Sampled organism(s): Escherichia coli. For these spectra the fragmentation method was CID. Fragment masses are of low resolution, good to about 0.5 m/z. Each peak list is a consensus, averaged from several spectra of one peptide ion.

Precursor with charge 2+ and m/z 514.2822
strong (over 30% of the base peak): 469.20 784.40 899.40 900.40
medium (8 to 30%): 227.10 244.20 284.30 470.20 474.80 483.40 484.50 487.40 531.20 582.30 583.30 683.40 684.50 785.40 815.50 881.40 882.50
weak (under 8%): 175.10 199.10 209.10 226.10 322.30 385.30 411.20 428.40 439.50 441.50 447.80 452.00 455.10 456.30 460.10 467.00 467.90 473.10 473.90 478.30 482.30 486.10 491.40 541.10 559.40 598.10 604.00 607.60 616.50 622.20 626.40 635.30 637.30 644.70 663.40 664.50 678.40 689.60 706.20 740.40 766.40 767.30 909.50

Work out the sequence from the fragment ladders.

With m/z 514.2822 and charge 2+, the precursor has a neutral mass of 1026.550 Da.

In the y series, reading runs from the C-terminus and begins at water plus a proton (19.018):
y1 175.10: +156.08 = R
y2 322.30: +147.20 = F
y3 469.20: +146.90 = F
y4 582.30: +113.10 = L/I
y5 683.40: +101.10 = T
y6 784.40: +101.00 = T
y7 899.40: +115.00 = D
What remains between the final y ion and the whole peptide (MH+)? 128.16 = K/Q

b ions read from the N-terminal end; the starting point is a proton (1.007):
b2 244.20: +243.19 = maybe D + K/Q, or E + N, or G + W, or R + S; order not shown
b ion 559.40: +315.20 = maybe E + W; order not shown
Delta mass, final b ion to full peptide (MH+ minus water): 450.15 = an unread stretch

The assignment is KDTTIFFR, and calculation gives its mass as 1026.550 Da. The ladders do not distinguish L from I or K from Q.

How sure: high
Annotation: 899.40 (y7), 784.40 (y6), 900.40 (y7 M+1), 469.20 (y3), 683.40 (y5), 582.30 (y4), 785.40 (y6 M+1), 881.40 (y7-H2O), 470.20 (y3 M+1), 684.50 (y5 M+1), 227.10 (b2-NH3), 244.20 (b2), 583.30 (y4 M+1), 882.50 (y7-H2O M+1), 766.40 (y6-H2O), 322.30 (y2), 226.10 (b2-H2O), 559.40 (b5), 175.10 (y1), 678.40 (a6)